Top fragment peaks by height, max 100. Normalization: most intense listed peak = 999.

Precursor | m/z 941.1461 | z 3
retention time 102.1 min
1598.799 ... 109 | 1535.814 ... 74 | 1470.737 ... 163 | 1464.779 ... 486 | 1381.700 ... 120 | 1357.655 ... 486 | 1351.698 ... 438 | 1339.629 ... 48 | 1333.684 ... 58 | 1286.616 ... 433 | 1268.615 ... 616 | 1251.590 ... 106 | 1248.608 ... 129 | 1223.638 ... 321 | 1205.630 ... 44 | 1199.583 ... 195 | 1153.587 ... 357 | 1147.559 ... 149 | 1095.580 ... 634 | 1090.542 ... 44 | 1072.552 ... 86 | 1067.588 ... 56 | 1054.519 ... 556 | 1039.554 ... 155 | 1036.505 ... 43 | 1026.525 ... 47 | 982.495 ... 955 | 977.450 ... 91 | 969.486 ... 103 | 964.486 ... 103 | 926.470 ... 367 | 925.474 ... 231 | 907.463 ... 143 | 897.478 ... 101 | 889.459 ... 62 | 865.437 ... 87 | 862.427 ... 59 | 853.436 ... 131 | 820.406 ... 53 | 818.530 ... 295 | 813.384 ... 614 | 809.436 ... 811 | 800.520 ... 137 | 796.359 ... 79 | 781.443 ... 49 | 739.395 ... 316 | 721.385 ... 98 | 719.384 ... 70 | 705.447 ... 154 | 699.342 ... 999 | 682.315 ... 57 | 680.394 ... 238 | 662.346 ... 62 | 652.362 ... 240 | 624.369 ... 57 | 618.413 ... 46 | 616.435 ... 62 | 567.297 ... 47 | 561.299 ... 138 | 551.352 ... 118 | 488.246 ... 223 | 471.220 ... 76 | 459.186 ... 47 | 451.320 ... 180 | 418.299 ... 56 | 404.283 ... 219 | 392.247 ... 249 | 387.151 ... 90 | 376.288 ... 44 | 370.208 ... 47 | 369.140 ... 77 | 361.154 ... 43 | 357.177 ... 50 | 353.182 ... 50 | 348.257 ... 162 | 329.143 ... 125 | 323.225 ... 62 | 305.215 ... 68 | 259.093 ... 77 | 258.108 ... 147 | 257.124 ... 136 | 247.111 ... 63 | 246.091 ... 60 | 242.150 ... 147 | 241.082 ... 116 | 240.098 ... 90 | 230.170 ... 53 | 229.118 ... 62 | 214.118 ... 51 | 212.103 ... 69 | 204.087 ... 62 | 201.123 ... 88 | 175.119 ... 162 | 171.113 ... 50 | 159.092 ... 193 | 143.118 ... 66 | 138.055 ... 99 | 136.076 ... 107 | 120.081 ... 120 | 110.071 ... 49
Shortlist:
- (tmtpro)-SPYSWGLQQLASC(cam)LLNPNPSER	99%
Modifications: a TMTpro tag on the N-terminus and carbamidomethylation on C13
Elemental formula: C118[13C]7H194N32[15N]2O38S
Calculated mass: 2820.4190 Da
Intensity explained: 60%
Protein: Inactive tyrosine-protein kinase PEAK1 (Peak1, D4A563)
Position in protein: 1619-1640
Taxon: Rattus norvegicus
Measured neutral mass: 2820.416 Da
Order not shown by the fragments: P2-Y3, P17-N18, P19-E21
Identified fragments:
699.342,y6
982.495,b6
1095.580,b7
1268.615,y11-H2O
813.384,y7
1357.655,y12
1464.779,b10
1351.698,b9
1286.616,y11
926.470,y8
1223.638,b8
739.395,b4
392.247,b1
652.362,b3
925.474,b5
488.246,y4
1199.583,y10
159.092,immonium W
1470.737,y13
175.119,y1
1039.554,y9
242.150,internal LQ
907.463,b5-H2O
257.124,internal QQ
1598.799,y14
136.076,immonium Y
964.486,b6-H2O
897.478,a5
721.385,b4-H2O
796.359,y7-NH3
471.220,y4-NH3
1535.814,b11
212.103,internal NP
305.215,cleaved tag
143.118,internal GL-CO
1333.684,b9-H2O
682.315,y6-NH3
624.369,a3
1067.588,a7
171.113,internal GL
370.208,internal LQQ
1205.630,b8-H2O
361.154,internal SC(cam)L

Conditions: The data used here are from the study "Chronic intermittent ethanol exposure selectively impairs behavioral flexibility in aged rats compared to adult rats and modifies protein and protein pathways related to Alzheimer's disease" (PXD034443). Organism: Rattus norvegicus. Sample details: material: hippocampus; time: young adult (8 weeks old at start); tmt mix: ethanol gavage and water gavage rats; fraction: 22. Protease used: trypsin. For these measurements the instrument was Q Exactive HF.